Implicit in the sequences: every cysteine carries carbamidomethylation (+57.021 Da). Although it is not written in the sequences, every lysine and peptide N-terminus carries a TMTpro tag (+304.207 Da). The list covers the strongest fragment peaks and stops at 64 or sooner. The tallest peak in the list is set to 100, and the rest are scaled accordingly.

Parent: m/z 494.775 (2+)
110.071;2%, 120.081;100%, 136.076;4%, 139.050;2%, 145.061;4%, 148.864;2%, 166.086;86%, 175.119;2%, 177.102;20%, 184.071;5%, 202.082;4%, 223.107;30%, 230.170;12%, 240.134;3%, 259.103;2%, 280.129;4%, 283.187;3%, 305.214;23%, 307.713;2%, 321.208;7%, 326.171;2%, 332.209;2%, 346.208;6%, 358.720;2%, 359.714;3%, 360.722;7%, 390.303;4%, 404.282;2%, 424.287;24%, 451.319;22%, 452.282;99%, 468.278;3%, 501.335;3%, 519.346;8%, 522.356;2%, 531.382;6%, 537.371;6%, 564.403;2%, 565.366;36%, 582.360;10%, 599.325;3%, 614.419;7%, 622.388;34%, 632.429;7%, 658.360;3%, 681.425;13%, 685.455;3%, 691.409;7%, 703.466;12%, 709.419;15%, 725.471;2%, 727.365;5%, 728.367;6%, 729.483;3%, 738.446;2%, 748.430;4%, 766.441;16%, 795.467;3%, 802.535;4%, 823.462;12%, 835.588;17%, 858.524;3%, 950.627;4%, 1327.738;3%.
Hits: {"FLGSGGF": "confident"}
Elemental formula: C41[13C]7H70N8[15N]2O12
Matched intensity: 70%
Cleavages seen: 6 of 6
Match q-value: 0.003
Measured neutral mass: 987.535 Da
Interpreted peaks: 120.081: Imm-F, 452.282: b1, 166.086: y1, 565.366: b2, 622.388: b3, 223.107: y2, 424.287: a1, 305.214: whole tag, 766.441: b5, 709.419: b4, 681.425: a4, 823.462: b6, 691.409: b4-18, 537.371: a2, 184.071: GSG-18 internal, 202.082: GSG internal, 748.430: b5-18, 145.061: GS internal, 280.129: y3, 795.467: a6, 259.103: GSGG internal, 738.446: a5

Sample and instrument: Taxon: Mus musculus. Sample conditions: material: chondrocytes; extract: total protein (unenriched); fraction: 03. Proteolysis: trypsin. Instrument used: Orbitrap Fusion Lumos.